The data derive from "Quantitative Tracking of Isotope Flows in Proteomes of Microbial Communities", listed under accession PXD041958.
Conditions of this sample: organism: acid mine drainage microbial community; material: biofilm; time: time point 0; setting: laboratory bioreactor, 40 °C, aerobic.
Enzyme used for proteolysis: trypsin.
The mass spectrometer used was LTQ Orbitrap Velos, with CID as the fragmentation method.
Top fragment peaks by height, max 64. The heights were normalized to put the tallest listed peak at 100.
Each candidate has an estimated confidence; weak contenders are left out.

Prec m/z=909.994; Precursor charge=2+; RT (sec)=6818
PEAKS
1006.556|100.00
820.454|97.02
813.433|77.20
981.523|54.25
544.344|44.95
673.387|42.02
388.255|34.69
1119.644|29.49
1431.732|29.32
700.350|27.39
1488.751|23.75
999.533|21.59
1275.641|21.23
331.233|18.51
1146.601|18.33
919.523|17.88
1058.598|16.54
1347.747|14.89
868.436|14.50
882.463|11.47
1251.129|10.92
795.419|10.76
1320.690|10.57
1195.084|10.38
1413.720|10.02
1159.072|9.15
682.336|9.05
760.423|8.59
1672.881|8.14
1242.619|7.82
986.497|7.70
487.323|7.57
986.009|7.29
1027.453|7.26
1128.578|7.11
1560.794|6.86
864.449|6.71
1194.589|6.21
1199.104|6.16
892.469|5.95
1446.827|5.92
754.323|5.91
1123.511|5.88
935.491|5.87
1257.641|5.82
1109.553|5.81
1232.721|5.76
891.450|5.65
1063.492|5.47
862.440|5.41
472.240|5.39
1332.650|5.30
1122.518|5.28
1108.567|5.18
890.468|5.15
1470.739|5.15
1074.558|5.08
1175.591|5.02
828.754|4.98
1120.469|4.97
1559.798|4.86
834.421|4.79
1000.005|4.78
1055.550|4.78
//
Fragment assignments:
m/z 331.233: y_3
m/z 388.255: y_4
m/z 472.240: b_5
m/z 487.323: y_5
m/z 544.344: y_6
m/z 673.387: y_7
m/z 682.336: b_7-H2O
m/z 700.350: b_7
m/z 795.419: b_8-H2O
m/z 813.433: b_8
m/z 820.454: y_8
m/z 882.463: b_9-H2O
m/z 919.523: y_9
m/z 981.523: b_10-H2O
m/z 999.533: b_10
m/z 1006.556: y_10
m/z 1119.644: y_11
m/z 1146.601: b_11
m/z 1232.721: y_12
m/z 1257.641: b_12-H2O
m/z 1275.641: b_12
m/z 1347.747: y_13
m/z 1413.720: b_14-H2O
m/z 1431.732: b_14
m/z 1446.827: y_14
m/z 1470.739: b_15-H2O
m/z 1488.751: b_15
m/z 1559.798: b_16
m/z 1560.794: b_16+i
m/z 1672.881: b_17
Peptide call: SGEVVDLISVFEGVGALK
Match probability: 0.99
Modifications: none; Monoisotopic mass: 1817.9775 Da; Explained intensity: 76%; Bonds covered: 14 of 17; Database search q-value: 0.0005; Observed mass: 1817.973 Da; Residues the ladder does not order: S1-V4